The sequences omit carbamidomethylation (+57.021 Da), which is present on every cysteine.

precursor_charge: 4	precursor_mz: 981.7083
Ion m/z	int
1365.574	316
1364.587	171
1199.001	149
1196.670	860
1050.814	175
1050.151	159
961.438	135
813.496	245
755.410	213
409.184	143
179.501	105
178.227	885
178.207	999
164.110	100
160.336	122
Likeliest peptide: AAHEALGQFCCALHK[GG]ACQSCPSEPNTAALQAALAR
Assignment confidence: weak, 60%
Next best: anything else, weak, 40%
Neutral mass: 3922.804 Da
Annotated peaks:
  1196.670 y12
  813.496 y8
  755.410 y15++
  1364.587 b23++
  1199.001 b20-H2O++
  409.184 b4

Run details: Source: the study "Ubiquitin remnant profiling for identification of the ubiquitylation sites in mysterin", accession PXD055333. Origin (species): Homo sapiens. Experimental condition: strain: HEK293T; material: cells; genotype: mysterin RING finger mutant (H4014N) overexpression; extract: K-ε-GG ubiquitin remnant peptide enrichment. Digestion enzyme: trypsin. Instrument and fragmentation method: Orbitrap Fusion Lumos, HCD.